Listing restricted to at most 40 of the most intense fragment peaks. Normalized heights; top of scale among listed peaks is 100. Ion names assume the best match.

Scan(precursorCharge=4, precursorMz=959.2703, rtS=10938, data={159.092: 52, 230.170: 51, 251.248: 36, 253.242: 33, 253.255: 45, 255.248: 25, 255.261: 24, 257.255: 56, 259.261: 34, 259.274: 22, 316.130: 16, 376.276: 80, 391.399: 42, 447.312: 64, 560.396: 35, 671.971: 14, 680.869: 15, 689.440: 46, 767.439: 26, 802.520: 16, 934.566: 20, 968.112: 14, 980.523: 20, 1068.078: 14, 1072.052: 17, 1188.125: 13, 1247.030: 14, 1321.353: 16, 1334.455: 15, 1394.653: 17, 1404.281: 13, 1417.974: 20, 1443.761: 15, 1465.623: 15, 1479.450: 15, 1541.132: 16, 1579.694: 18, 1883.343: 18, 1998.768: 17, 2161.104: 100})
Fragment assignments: {"immonium W": 159.09, "cleaved tag": 230.17, "int(WE)": 316.13, "y1": 376.28, "y2": 447.31, "y3": 560.40, "y4": 689.44, "b7²⁺": 767.44, "y5": 802.52, "b11²⁺": 980.52, "b13-H2O²⁺": 1072.05, "b13": 2161.10}
Likeliest peptide: (tmt)-SK(tmt)EK(tmt)EEDPDDVSNLQLAWEMLELAK(tmt)
Assignment confidence: high, 90%
Modified residues: a TMT 6/10/11-plex tag on the N-terminus, a TMT 6/10/11-plex tag on K2, a TMT 6/10/11-plex tag on K4 and a TMT 6/10/11-plex tag on K25
Formula: C158[13C]16H281N35[15N]4O54S
Precursor mass error: -1.5 ppm
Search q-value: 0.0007

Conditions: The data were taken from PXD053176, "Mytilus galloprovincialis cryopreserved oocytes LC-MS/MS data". The sample was obtained from Mytilus galloprovincialis. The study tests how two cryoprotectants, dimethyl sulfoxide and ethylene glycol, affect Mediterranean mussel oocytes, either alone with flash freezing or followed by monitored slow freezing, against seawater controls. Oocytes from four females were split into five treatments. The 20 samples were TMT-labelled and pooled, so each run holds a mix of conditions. Sample conditions: material: oocytes; multiplexed conditions: seawater control, DMSO 1.5 M, ethylene glycol 1.5 M, each cryoprotectant with flash freezing or monitored slow freezing; fraction: 5. For digestion, trypsin was used. The experiment used LTQ Orbitrap Elite as its mass spectrometer.